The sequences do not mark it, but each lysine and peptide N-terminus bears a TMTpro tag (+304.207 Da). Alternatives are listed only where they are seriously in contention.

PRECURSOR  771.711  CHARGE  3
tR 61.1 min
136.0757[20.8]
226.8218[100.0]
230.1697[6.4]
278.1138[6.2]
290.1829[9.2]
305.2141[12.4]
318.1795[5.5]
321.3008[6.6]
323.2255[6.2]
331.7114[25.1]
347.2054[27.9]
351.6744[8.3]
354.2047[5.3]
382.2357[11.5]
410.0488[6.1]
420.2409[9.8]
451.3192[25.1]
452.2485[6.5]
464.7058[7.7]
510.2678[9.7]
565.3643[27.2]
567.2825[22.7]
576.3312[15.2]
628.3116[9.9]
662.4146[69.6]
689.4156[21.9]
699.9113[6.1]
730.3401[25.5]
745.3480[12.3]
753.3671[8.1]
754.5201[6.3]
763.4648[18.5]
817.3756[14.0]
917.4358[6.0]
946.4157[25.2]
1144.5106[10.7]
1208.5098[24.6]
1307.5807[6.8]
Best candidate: M(ox)DYSEFDVGGETPNK
Confidence in the match: very strong
PTMs: oxidation on M1; Molecular formula: C88[13C]14H155N19[15N]4O35S; Calculated monoisotopic mass: 2312.1128 Da; Explained intensity: 54%; Backbone bonds with an ion: 11 of 14; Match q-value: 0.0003; From protein: Outer membrane protein beta-barrel domain-containing protein (Bd1100, Q6MNX7); Protein's organism: Bdellovibrio bacteriovorus; Measured neutral mass: 2312.111 Da; Order not fixed by the main ion series: F6-D7, G9-E11
Identified fragments: 662.41 [y3], 565.36 [y2], 730.34 [b3], 946.42 [b5], 331.71 [y3^2], 451.32 [y1], 1208.51 [b7], 567.28 [b2], 136.08 [Imm-Y], 763.46 [y4], 817.38 [b4], 305.21 [cleaved tag], 382.24 [y4^2], 1144.51 [b7-CH4SO], 1307.58 [b8], 452.25 [b1]

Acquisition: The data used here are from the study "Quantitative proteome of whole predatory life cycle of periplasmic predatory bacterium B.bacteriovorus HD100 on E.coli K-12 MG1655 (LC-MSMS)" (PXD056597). Source species: Bdellovibrio bacteriovorus HD100. Sample details: strain: HD100 and K-12 MG1655; material: cell pellet; genotype: wild type; medium: Ca/HEPES buffer. Proteins were digested with trypsin. Instrument used: Orbitrap Fusion Lumos.